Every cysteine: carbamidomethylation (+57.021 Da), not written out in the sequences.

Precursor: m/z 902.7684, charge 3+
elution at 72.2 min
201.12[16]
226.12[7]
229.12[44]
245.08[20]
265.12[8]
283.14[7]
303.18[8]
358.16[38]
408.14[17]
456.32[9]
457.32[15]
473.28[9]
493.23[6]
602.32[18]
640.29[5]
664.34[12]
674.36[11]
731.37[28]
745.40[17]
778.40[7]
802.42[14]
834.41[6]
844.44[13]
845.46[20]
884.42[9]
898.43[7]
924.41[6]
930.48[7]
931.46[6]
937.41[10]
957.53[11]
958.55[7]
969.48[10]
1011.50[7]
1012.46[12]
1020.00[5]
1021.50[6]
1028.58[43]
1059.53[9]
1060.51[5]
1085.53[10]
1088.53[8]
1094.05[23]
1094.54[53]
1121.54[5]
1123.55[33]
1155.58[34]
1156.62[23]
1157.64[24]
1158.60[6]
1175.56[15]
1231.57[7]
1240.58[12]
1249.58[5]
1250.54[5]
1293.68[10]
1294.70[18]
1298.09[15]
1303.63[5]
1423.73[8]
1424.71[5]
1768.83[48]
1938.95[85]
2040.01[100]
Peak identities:
201.12 a(2)
229.12 b(2)
303.18 y(2)
358.16 b(3)
408.14 int DEY
473.28 y(4)
602.32 y(5)
731.37 y(6)
844.44 y(7)
884.42 y(15)++
957.53 y(8)
969.48 y(17)++
1011.50 y(18)-NH3++
1020.00 y(18)++
1028.58 y(9)
1156.62 y(10)
1293.68 y(11)
Ranked matches:
1) IDEYFTGITDEEHQALIEEAVQR (confidence 0.99)
Mods: none
Elemental formula: C118H180N30O43
Calculated mass: 2705.2821 Da
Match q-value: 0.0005
From protein: Glycosyltransferase family 28 N-terminal domain-containing protein (SMACR_05173, A0A8S8ZVY4)
Position in protein: 1133-1155
Measured neutral mass: 2705.283 Da
Specificity: one end was not made by the enzyme

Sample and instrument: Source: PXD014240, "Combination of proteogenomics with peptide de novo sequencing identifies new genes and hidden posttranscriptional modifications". Sample organism: Sordaria macrospora. Peptides were generated by digestion with trypsin.